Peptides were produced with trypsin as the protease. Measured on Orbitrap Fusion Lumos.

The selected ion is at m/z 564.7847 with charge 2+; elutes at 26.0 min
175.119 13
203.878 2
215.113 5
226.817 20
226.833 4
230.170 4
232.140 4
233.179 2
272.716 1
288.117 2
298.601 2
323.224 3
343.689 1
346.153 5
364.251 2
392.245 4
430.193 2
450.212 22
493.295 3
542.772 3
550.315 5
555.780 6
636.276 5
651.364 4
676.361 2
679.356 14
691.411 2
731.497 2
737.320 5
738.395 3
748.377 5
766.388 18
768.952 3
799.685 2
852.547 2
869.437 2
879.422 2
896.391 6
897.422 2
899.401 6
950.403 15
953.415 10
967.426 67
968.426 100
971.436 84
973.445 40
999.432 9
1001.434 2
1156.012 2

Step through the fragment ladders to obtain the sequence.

Precursor (2+) at m/z 564.7847: neutral mass 1127.555 Da.

y series from the C-terminal end, starting value H2O + H+ (19.018):
y1 175.119: +156.101 = R
y2 232.140: +57.021 = G
y4 450.212: +218.072 = a gap (could be A + M(+15.99), or M + S, in either order)
y 636.276: +186.064 = a gap (could be W, or A + D, or E + G, in either order)
y 737.320: +101.044 = T
From: last y ion; to: whole peptide (MH+); difference: 391.24 = S with the terminal +304.21

b ladder (N-terminus first), start = proton (1.007):
b1 392.245: +391.238 = S with the terminal +304.21
b2 493.295: +101.050 = T
b3 550.315: +57.020 = G
b4 679.356: +129.041 = E
b5 766.388: +87.032 = S
b6 897.422: +131.034 = M
Remainder from the last b ion to MH+ minus water: 213.13 = a gap (could be G + R, or N + V, in either order)

The peptide matched here is [TMTpro]-STGESMGR; its mass is calculated as 1127.557 Da.

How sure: 0.99
Identified fragments: 175.119 is y1 +R; 232.140 is y2 +G; 450.212 is y4 +SM; 636.276 is y6 +GE; 737.320 is y7 +T; 392.245 is b1 +[TMTpro]-S; 493.295 is b2 +T; 550.315 is b3 +G; 679.356 is b4 +E; 766.388 is b5 +S; 897.422 is b6 +M; 215.113 is y2-NH3; 346.153 is y3-NH3; 748.377 is b5-H2O; 879.422 is b6-H2O; 364.251 is a1; 651.364 is a4; 738.395 is a5; 869.437 is a6; 555.780 is parent-H2O++; 288.117 is internal-TGE